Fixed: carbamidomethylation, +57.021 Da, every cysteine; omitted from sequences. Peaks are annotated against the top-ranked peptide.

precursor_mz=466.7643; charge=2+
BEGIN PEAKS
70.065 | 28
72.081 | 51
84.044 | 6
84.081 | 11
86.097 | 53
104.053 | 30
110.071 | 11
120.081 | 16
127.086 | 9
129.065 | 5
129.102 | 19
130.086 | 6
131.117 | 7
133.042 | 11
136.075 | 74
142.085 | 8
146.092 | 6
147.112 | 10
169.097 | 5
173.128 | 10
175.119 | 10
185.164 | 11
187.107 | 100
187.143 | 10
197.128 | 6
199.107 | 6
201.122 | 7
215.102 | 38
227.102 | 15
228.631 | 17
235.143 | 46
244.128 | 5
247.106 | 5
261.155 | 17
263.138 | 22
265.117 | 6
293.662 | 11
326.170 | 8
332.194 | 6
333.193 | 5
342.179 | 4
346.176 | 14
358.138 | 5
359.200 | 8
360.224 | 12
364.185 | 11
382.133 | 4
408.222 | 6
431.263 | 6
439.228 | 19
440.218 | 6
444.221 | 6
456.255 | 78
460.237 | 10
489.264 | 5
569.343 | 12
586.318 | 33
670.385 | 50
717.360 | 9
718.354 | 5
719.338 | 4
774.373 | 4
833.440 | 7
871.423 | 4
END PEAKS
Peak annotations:
y1 +R: 175.119
y3 +PS: 359.200
y4 +P: 456.255
y4^2: 228.631
y5 +L: 569.343
y6 +T: 670.385
y7 +Y: 833.440
b2 +VY: 263.138
b3 +T: 364.185
y3-NH3: 342.179
y4-NH3: 439.228
y7-H2O^2: 408.222
b3-H2O: 346.176
a2: 235.143
internal-YT-H2O: 247.106
internal-YT: 265.117
immonium P: 70.065
immonium V: 72.081
immonium L/I: 86.097
immonium Y: 136.075
Top candidate: VYTLPPSR, 99%
Mods: none; Chemical formula: C43H69N11O12; Precursor error: +1.4 ppm; Bonds covered: 6 of 7; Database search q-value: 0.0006; Specificity: one end was not made by the enzyme; Order taken from the database: P6-S7

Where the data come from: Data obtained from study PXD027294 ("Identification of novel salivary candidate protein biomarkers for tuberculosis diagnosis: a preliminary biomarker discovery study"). The sample originates from Homo sapiens. Conditions of this sample: material: saliva. Digestion: trypsin. Instrument: Q Exactive; fragmentation: HCD.